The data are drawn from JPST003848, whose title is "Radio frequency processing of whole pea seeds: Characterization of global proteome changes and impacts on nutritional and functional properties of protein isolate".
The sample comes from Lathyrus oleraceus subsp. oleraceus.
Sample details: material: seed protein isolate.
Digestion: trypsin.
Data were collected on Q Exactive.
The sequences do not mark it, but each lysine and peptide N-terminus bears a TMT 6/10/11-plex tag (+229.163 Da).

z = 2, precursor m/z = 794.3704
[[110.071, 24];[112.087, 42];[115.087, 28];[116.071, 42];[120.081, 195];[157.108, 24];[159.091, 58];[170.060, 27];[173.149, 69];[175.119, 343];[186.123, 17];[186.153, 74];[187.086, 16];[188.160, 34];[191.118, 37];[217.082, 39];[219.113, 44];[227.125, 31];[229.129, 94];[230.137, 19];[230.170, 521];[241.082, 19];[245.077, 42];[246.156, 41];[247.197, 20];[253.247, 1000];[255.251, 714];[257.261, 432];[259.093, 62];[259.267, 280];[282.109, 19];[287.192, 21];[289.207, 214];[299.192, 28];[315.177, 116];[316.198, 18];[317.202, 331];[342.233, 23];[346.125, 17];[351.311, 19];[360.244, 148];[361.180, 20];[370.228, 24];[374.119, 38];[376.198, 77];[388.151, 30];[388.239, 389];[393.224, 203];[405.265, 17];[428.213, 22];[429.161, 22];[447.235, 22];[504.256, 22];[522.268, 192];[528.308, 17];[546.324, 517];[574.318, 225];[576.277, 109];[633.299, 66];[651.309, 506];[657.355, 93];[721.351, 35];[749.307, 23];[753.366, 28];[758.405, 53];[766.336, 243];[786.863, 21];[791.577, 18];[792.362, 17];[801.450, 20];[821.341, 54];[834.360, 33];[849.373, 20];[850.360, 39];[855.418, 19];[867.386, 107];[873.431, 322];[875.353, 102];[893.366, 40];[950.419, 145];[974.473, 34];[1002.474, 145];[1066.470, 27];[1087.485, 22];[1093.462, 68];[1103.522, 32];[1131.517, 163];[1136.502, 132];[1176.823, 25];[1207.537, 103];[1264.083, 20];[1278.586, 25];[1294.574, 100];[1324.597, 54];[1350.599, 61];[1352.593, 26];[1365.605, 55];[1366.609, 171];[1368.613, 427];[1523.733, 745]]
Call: SAWM[+15.9949]TDEEFAR
Confidence: 99%
Modifications: oxidation on M4
Bond coverage: 10 of 10
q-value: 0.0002
Measured neutral mass: 1586.726 Da
Residues whose order the peaks leave open: none
Explained peaks: Imm-R-NH3 = 112.087 | Imm-F = 120.081 | y1-H2O+ = 157.108 | Imm-W = 159.091 | y1+ = 175.119 | y2-NH3+ = 229.129 | tag ion = 230.170 | y2+ = 246.156 | a1+ = 289.207 | b1+ = 317.202 | int. TDE = 346.125 | a2+ = 360.244 | b2-H2O+ = 370.228 | int. DEE = 374.119 | y3-NH3+ = 376.198 | b2+ = 388.239 | y3+ = 393.224 | y4-H2O+ = 504.256 | y4+ = 522.268 | a3+ = 546.324 | b3+ = 574.318 | y5-H2O+ = 633.299 | y5+ = 651.309 | b4-CH4SO+ = 657.355 | b4+ = 721.351 | y6-NH3+ = 749.307 | b5-CH4SO+ = 758.405 | y6+ = 766.336 | y7-H2O+ = 849.373 | y7-NH3+ = 850.360 | y7+ = 867.386 | b6-CH4SO+ = 873.431 | y8-CH4SO+ = 950.419 | b7-CH4SO+ = 1002.474 | b7+ = 1066.470 | b8-CH4SO+ = 1131.517 | y9-CH4SO+ = 1136.502 | y10-CH4SO+ = 1207.537 | b9-CH4SO+ = 1278.586